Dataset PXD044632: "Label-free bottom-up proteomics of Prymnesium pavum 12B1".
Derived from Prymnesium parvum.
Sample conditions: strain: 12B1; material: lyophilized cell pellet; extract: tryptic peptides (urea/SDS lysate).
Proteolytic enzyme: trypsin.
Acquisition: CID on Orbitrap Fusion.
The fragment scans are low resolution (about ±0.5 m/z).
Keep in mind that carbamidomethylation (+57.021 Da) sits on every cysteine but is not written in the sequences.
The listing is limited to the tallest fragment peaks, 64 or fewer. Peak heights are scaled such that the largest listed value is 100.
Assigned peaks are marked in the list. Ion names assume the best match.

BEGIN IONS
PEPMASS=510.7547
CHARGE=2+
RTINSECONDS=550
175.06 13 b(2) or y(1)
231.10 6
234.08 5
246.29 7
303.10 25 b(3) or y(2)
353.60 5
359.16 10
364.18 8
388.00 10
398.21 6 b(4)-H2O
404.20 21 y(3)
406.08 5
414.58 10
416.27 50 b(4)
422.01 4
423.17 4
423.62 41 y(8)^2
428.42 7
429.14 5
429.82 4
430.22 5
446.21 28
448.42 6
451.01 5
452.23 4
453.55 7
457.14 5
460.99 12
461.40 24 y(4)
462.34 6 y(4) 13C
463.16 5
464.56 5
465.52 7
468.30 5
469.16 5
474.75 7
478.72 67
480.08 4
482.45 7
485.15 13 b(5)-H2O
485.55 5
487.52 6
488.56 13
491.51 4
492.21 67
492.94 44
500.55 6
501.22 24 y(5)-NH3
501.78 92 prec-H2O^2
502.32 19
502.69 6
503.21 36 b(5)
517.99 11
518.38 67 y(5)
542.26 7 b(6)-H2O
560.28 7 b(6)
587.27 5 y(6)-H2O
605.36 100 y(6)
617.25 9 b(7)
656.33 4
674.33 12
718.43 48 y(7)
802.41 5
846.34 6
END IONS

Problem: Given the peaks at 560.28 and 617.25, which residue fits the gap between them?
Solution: The gap comes to 56.97. The residue that fits is glycine (G), residue mass 57.02.

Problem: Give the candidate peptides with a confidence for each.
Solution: SSQLSGGTQR - 0.99

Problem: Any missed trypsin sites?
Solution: No.

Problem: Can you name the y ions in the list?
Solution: y3, y4, y5, y6, y7 and y8.

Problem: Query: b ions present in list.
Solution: b4, b5, b6 and b7.

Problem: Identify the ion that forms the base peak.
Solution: Ion y(6) is the peak at m/z 605.36: the last 6 residues (SGGTQR), charge 1+.